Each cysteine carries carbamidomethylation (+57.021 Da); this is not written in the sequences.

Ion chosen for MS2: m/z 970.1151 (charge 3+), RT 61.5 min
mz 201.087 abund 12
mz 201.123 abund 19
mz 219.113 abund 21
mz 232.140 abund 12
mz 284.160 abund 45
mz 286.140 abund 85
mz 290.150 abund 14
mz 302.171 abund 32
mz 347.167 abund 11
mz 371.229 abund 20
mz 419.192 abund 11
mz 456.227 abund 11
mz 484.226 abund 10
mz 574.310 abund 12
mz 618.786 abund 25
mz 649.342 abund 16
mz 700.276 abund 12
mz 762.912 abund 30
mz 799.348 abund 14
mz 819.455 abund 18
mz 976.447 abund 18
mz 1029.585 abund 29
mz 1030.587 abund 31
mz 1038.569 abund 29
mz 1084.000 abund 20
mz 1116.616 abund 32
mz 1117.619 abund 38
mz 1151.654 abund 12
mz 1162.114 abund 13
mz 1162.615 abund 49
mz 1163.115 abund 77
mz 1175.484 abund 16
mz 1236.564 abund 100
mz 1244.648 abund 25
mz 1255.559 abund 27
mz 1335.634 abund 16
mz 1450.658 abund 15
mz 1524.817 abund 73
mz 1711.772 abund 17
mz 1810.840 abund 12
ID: GLDIPDMPCVVNFDVPYSAEDYVHR - very likely
Calculated mass: 2907.3208 Da; Precursor mass error: +0.9 ppm; Explained intensity: 35%; Bond coverage: 10 of 24; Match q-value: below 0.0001; Neutral mass: 2907.323 Da
Assignments:
mz,ion
574.31,y4
976.45,y8
1236.56,y10
618.79,y10²⁺
1335.63,y11
1450.66,y12
1711.77,y14
1810.84,y15
1084.00,y18²⁺
1255.56,y21²⁺
286.14,b3
419.19,PYSA internal
456.23,PCVV internal
700.28,PDMPCV internal

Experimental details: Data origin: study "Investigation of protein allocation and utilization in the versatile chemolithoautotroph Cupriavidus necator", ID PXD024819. The sample was sourced from Cupriavidus necator H16. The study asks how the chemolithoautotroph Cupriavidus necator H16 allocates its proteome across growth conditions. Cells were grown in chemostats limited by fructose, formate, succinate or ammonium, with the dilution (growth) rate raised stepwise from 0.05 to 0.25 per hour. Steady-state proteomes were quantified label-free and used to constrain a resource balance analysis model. Bead-beating lysis in urea/TEAB, DTT reduction, chloroacetamide alkylation, Lys-C and trypsin digestion, SPE cleanup; nanoLC C18 (50 cm) 90 min gradient on Q Exactive HF, data-dependent top-8 acquisition, label-free. Sample conditions: strain: H16 (DSM 428); genome: GCA_000009285.2; material: whole cells; setting: chemostat steady state; medium: minimal medium, ammonium limitation (fructose carbon source); dilution rate: 0.20 per hour. Protease for the digest: trypsin. Acquired on Q Exactive HF with HCD.